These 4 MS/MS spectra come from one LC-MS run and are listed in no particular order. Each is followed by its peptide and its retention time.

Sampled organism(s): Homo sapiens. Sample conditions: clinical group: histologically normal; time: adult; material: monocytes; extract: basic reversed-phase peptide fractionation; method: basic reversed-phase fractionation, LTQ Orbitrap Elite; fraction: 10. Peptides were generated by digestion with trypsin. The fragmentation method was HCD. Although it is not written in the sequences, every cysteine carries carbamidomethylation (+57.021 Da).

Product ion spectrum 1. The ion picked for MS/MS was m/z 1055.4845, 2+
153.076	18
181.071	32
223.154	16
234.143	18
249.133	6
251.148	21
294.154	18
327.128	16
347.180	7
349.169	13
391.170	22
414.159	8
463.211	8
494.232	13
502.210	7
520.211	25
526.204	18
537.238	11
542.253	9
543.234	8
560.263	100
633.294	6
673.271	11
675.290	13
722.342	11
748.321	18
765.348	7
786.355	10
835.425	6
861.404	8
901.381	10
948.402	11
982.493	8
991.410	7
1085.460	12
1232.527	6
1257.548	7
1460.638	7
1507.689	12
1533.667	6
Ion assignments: 234.143: y2, 349.169: y3, 463.211: y4, 560.263: y5, 675.290: y6, 948.402: y8, 1085.460: y9, 543.234: y9++, 1232.527: y10, 1460.638: y12, 181.071: b1, 294.154: b2, 537.238: b4, 765.348: b6, 542.253: y5-H2O, 391.170: b3-NH3, 520.211: b4-NH3, 633.294: b5-NH3, 748.321: b6-NH3, 861.404: b7-NH3, 1533.667: b12-NH3, 153.076: a1, 327.128: internal-DPN, 414.159: internal-PNDS, 526.204: internal-HCID
Candidates, best first:
1. (carb)-HLNEIDLFHCIDPNDSK, probability 99%
RT: 57.6 min

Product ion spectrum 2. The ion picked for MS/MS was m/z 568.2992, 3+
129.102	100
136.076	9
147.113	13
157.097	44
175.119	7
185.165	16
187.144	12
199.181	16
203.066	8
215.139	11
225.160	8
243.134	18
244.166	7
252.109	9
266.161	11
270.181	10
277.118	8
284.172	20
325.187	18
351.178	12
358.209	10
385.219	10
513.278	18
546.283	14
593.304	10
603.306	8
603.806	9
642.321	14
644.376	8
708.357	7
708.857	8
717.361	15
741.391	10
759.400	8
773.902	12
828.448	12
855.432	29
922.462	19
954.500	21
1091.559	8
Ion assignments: 147.113: y1, 284.172: y2, 385.219: y3, 513.278: y5, 642.321: y6, 741.391: y7, 855.432: y8, 954.500: y9, 1091.559: y10, 546.283: y10++, 603.306: y11++, 717.361: y13++, 773.902: y14++, 157.097: b1, 270.181: b2, 266.161: y2-H2O, 708.357: y13-H2O++, 129.102: a1, 215.139: internal-LE-CO, 243.134: internal-LE, 252.109: internal-NH, 351.178: internal-VNH, 603.806: y11++ isotope, 708.857: y13-H2O++ isotope
Candidates, best first:
1. (carb)-ILEVNHVNVEGATHK, probability 99%
RT: 38.8 min

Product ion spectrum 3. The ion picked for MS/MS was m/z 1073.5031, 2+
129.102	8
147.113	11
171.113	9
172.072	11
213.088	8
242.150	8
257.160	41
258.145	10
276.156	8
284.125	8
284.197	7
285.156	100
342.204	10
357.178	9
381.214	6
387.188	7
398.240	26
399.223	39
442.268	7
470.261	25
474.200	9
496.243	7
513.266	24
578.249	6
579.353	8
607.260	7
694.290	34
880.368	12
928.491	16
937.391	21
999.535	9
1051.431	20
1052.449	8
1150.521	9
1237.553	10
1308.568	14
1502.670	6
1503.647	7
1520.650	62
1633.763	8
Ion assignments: 147.113: y1, 276.156: y2, 607.260: y5, 694.290: y6, 880.368: y7, 937.391: y8, 1051.431: y9, 1308.568: y12, 1520.650: y14, 172.072: b2, 285.156: b3, 398.240: b4, 513.266: b5, 129.102: y1-H2O, 258.145: y2-H2O, 387.188: y3-H2O, 257.160: a3, 171.113: internal-GL, 213.088: internal-PD, 284.125: internal-PDA, 284.197: internal-GLL, 342.204: internal-LLD, 399.223: internal-GLLD
Candidates, best first:
1. (carb)-AGLLDLPDASVNGWSSDEEK, probability 99%
RT: 68.3 min

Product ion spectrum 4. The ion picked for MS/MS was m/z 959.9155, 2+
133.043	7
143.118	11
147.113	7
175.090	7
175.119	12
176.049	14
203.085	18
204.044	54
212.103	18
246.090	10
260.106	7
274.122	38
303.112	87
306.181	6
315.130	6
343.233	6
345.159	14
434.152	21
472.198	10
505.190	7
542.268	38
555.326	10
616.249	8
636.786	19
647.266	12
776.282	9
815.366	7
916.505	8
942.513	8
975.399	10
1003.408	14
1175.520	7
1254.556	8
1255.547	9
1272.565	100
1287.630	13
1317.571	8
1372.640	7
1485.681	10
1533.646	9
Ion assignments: 175.119: y1, 542.268: y4, 815.366: y7, 975.399: y8, 1175.520: y10, 1272.565: y11, 636.786: y11++, 1485.681: y13, 204.044: b1, 303.112: b2, 434.152: b3, 647.266: b5, 1254.556: y11-H2O, 1255.547: y11-NH3, 176.049: a1, 246.090: internal-MN, 274.122: internal-LC, 345.159: internal-VMN, 133.043: Imm-C(cam)
Candidates, best first:
1. (carb)-CVMNVPSLCGTDHTER, probability 99%
RT: 43.4 min